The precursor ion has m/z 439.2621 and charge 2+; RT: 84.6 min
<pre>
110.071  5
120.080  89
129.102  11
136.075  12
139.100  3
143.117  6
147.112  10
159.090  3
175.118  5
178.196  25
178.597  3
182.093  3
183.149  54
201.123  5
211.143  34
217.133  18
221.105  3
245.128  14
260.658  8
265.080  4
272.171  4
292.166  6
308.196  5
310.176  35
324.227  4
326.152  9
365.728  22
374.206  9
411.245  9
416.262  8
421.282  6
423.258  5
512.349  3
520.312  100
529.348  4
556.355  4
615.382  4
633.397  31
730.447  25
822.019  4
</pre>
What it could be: {"FPLPIYK": "99%"}
Modifications: none | Elemental formula: C46H68N8O9 | Theoretical neutral mass: 876.5109 Da | Species: Homo sapiens | Neutral mass: 876.510 Da | Stretches of unproven order: none
Annotated peaks: 120.080 -> imm. F; 129.102 -> y1-H2O; 136.075 -> imm. Y; 147.112 -> y1; 183.149 -> internal-PL-CO; 211.143 -> internal-PL; 217.133 -> a2; 245.128 -> b2; 260.658 -> y4 2+; 292.166 -> y2-H2O; 308.196 -> internal-PLP; 310.176 -> y2; 324.227 -> internal-LPI; 365.728 -> y6 2+; 374.206 -> internal-PIY; 421.282 -> internal-PLPI; 423.258 -> y3; 520.312 -> y4; 633.397 -> y5; 730.447 -> y6

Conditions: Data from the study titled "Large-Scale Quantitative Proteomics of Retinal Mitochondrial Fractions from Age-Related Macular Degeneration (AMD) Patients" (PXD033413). Sample organism: Homo sapiens. Protease for the digest: trypsin. The mass spectrometer was Orbitrap Fusion Lumos.